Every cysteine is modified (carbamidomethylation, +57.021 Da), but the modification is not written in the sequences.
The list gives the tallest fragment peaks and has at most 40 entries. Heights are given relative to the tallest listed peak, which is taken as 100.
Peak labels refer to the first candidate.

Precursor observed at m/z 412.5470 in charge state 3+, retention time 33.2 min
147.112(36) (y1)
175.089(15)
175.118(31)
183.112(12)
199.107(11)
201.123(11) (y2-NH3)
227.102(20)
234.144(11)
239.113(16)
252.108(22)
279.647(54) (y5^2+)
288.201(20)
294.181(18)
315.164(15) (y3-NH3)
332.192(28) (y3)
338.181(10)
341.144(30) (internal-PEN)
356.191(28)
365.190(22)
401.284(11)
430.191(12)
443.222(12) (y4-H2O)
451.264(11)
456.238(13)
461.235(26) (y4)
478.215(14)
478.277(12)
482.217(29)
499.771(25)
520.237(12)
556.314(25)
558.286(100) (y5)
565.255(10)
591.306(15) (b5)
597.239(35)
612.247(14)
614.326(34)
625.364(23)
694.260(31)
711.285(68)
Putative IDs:
* YKADLSPENAK | 0.99
Mass error: -0.2 ppm
Matched intensity: 35%
Bond coverage: 5 of 10
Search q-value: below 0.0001
Protein's organism: Homo sapiens
Precursor neutral mass: 1234.619 Da
Order taken from the database: Y1-L5, N9-A10

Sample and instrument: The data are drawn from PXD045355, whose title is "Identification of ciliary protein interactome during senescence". Origin (species): Homo sapiens. The digestion used trypsin. Spectrometer: Q Exactive.